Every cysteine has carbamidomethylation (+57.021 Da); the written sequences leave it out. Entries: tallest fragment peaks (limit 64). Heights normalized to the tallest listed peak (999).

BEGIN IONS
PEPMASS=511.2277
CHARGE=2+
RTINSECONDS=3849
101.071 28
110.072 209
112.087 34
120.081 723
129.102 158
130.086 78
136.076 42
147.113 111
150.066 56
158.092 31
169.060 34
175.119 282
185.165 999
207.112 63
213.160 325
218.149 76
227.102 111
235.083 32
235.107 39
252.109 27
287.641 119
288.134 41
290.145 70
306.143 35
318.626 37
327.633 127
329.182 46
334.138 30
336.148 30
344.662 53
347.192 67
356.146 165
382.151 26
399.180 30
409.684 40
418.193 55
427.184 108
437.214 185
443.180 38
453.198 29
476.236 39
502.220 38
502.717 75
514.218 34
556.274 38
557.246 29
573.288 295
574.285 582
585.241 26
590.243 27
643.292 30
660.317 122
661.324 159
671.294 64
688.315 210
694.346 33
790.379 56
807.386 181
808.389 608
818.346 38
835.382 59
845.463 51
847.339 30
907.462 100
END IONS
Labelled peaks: imm(H) (110.072); imm(R-NH3) (112.087); imm(F) (120.081); y1-NH3 (158.092); b2-H2O (169.060); y1 (175.119); y4++ (287.641); y2 (290.145); a3 (306.143); b3 (334.138); y5-NH3++ (336.148); y5++ (344.662); internal FNH (399.180); y6-NH3++ (409.684); y6++ (418.193); y3 (437.214); y7-NH3++ (453.198); precursor-H2O++ (502.220); precursor-NH3++ (502.717); y4-NH3 (557.246); b5 (585.241); y5-NH3 (671.294); y5 (688.315); y6 (835.382); b7 (847.339)
Match: [Formyl]-ASFNHFDR
How sure: fair
Alternative assignments: AS[Formyl]FNHFDR [speculative]
The site of the modification is ambiguous.
Observed mass: 1020.441 Da

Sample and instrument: organism=Mus musculus. Sample details: genotype: wild type; material: skeletal muscle; extract: integral membrane fraction (carbonate-extracted); time: adult. The protease here was trypsin.